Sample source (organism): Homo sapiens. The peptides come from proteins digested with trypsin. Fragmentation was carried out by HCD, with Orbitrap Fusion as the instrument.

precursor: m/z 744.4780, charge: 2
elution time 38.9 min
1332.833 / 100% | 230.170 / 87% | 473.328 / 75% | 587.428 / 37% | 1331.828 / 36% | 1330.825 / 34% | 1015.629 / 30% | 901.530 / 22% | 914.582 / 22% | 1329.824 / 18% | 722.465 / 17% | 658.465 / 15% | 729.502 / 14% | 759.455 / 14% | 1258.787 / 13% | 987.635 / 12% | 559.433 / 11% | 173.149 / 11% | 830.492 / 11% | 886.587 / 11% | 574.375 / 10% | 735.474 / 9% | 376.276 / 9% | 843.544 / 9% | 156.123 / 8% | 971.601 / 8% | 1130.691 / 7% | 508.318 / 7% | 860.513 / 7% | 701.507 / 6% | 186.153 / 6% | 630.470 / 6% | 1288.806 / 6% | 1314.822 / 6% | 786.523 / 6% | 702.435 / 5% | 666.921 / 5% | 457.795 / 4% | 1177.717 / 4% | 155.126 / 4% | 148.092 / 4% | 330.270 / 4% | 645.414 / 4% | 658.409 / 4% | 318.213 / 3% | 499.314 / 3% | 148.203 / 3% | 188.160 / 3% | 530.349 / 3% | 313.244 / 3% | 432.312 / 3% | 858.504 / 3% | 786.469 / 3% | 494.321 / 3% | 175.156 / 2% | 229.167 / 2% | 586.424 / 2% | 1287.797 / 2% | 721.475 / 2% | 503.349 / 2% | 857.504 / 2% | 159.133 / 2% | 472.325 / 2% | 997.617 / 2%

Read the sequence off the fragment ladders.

Charge 2+ and m/z 744.4780 put the neutral mass of the precursor at 1486.941 Da.

y-ion ladder, read starting at the C-terminus, from H2O plus a proton (19.018):
y1 376.276: +357.258 = K(+229.16)
y2 473.328: +97.052 = P
y3 574.375: +101.047 = T
y4 645.414: +71.039 = A
y5 702.435: +57.021 = G
y6 759.455: +57.020 = G
y7 830.492: +71.037 = A
y8 901.530: +71.038 = A
Delta mass, final y ion to intact peptide (MH+): 586.42 = K(+229.16) with the terminal +229.16

b series, N-terminal end first, starting from the mass of a proton (1.007):
b1 587.428: +586.421 = K(+229.16) with the terminal +229.16
b2 658.465: +71.037 = A
b3 729.502: +71.037 = A
b4 786.523: +57.021 = G
b5 843.544: +57.021 = G
b6 914.582: +71.038 = A
b7 1015.629: +101.047 = T
Delta (MH+ - H2O - last b): 454.31 = a mass that would fit K(+229.16) + P

The match is (tmt)-K(tmt)AAGGATPK(tmt) (calculated mass 1486.944 Da).

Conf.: secure
Marked peaks: cleaved tag = 230.170; y1 = 376.276; b6²⁺ = 457.795; y2 = 473.328; b7-H2O²⁺ = 499.314; b7²⁺ = 508.318; a1 = 559.433; y3 = 574.375; b1 = 587.428; a2 = 630.470; y4 = 645.414; b2 = 658.465; a3 = 701.507; y5 = 702.435; b3 = 729.502; p-H2O²⁺ = 735.474; y6 = 759.455; b4 = 786.523; y7 = 830.492; b5 = 843.544; a6 = 886.587; y8 = 901.530; b6 = 914.582; a7 = 987.635; b7-H2O = 997.617; b7 = 1015.629